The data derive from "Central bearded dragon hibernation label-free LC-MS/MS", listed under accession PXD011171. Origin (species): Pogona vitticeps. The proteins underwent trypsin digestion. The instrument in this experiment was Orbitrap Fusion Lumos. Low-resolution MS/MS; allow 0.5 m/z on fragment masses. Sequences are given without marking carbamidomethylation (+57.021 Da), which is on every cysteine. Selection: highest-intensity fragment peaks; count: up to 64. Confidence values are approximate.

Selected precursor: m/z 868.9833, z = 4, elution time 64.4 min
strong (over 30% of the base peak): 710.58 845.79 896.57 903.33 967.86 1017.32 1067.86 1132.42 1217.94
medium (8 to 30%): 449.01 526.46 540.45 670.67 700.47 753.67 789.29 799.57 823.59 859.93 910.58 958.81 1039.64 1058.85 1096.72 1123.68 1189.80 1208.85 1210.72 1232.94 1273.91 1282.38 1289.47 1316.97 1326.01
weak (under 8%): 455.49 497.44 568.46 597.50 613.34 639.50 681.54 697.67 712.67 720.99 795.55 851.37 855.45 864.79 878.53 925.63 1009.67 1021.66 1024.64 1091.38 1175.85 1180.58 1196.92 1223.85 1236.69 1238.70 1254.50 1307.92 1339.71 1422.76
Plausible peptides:
1. AIAKGVGIISEGNETVEDIALRLNIPVSQVNPR (prob. 0.99)
Monoisotopic mass: 3471.9049 Da
Intensity explained: 86%
Cleavages seen: 22 of 32
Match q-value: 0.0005
Protein match: Sodium/potassium-transporting ATPase subunit alpha (ATP1A1, A0ABM5FQV5)
Precursor neutral mass: 3471.904 Da
Peak labels: 449.01: y8++ | 540.45: b6 | 597.50: b7 | 613.34: y5 | 670.67: b14++ | 700.47: y6 | 710.58: b8 | 720.99: b15++ | 753.67: y13++ | 789.29: y14++ | 799.57: y7 | 823.59: b9 | 845.79: y15++ | 859.93: b25+++ | 878.53: y8-H2O | 896.57: y8 | 903.33: y16++ | 910.58: b10 | 958.81: y17-H2O++ | 967.86: y17++ | 1009.67: y9 | 1017.32: y18++ | 1021.66: b11-H2O | 1039.64: b11 | 1058.85: y19-H2O++ | 1067.86: y19++ | 1096.72: b12 | 1123.68: y10 | 1132.42: y20++ | 1175.85: b23++ | 1208.85: y22-H2O++ | 1210.72: b13 | 1217.94: y22++ | 1223.85: b24-H2O++ | 1232.94: b24++ | 1236.69: y11 | 1282.38: y23++ | 1289.47: b25++ | 1316.97: y24-H2O++ | 1326.01: y24++ | 1339.71: b14